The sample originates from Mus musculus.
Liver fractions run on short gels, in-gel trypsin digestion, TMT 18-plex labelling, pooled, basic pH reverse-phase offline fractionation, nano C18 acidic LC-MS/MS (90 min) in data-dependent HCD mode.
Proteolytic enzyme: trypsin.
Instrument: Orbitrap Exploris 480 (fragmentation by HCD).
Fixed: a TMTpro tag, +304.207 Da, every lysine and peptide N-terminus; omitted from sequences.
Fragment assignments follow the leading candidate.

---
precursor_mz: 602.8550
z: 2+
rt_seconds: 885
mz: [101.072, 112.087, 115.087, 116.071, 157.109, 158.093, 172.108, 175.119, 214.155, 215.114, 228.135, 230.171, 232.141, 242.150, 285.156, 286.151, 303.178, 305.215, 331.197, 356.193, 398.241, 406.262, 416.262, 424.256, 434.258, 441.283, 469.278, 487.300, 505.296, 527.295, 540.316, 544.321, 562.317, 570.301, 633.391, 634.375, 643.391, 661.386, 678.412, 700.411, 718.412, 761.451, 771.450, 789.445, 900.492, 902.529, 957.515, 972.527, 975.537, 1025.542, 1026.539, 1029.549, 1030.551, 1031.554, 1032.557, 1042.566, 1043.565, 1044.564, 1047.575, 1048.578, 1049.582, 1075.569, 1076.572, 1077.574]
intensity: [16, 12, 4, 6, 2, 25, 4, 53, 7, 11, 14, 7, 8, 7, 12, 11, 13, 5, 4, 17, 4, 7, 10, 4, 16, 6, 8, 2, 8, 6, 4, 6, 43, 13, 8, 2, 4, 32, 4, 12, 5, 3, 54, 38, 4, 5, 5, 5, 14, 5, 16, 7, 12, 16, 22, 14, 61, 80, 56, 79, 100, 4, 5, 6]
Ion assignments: 175.119: y1 | 232.141: y2 | 303.178: y3 | 416.262: y4 | 544.321: y5 | 643.391: y6 | 700.411: y7 | 771.450: y8 | 434.258: b1 | 505.296: b2 | 562.317: b3 | 661.386: b4 | 789.445: b5 | 902.529: b6 | 157.109: y1-H2O | 158.093: y1-NH3 | 215.114: y2-NH3 | 286.151: y3-NH3 | 527.295: y5-NH3 | 406.262: a1 | 633.391: a4 | 761.451: a5 | 228.135: internal-AGV | 242.150: internal-IAG | 285.156: internal-GVQ | 356.193: internal-AGVQ | 398.241: internal-GVQI | 101.072: imm. Q | 112.087: imm. R-NH3 | 305.215: whole tag
Ranked matches:
1. EAGVQIAGR [0.99]
Modified residues: only the fixed ones | Calculated mass: 1203.6896 Da | Share of listed intensity explained: 44% | Cleavages seen: 8 of 8 | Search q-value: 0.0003 | Protein: C-1-tetrahydrofolate synthase, cytoplasmic (Mthfd1, Q922D8) | Location: 158-166 | Neutral mass: 1203.695 Da | Order taken from the database: none